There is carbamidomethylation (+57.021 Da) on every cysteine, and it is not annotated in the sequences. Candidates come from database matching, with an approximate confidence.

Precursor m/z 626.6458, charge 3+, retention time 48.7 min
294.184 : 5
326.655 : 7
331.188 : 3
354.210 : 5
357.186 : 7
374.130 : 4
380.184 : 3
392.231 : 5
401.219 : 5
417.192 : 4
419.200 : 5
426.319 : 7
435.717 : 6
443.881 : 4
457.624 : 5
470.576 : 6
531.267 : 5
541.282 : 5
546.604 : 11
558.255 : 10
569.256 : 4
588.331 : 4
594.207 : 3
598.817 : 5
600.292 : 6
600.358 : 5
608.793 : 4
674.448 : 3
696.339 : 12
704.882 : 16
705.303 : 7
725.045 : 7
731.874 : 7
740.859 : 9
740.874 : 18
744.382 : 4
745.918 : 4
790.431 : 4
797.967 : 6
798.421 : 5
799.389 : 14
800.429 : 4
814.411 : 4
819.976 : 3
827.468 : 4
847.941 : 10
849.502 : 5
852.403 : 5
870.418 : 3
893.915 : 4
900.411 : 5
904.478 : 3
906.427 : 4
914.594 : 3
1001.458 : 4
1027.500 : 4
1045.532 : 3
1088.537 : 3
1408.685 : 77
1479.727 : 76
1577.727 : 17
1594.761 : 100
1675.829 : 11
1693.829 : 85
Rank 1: ALVDAPDMERIQMNFK
Probability correct: 90%
Also possible: none
Calculated monoisotopic mass: 1876.9175 Da; Error: -1.0 ppm; Explained intensity: 55%; Cleavages seen: 5 of 15; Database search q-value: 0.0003; Precursor neutral mass: 1876.916 Da; Order not fixed by the main ion series: A1-L2, P6-N14, F15-K16
Labelled peaks: 294.184 -> y2, 696.339 -> y11-17^2, 1408.685 -> y11, 1479.727 -> y12, 1577.727 -> y13-17, 1594.761 -> y13, 1675.829 -> y14-18, 1693.829 -> y14

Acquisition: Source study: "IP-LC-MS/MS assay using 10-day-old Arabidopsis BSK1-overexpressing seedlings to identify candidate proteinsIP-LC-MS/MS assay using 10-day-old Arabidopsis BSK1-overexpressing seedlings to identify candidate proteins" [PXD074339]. The sample derives from Arabidopsis thaliana. Conditions of this sample: material: seedlings; time: 10 days; extract: anti-GFP immunoprecipitation. Cleavage enzyme: trypsin. Spectra from timsTOF Pro, fragmentation method CID.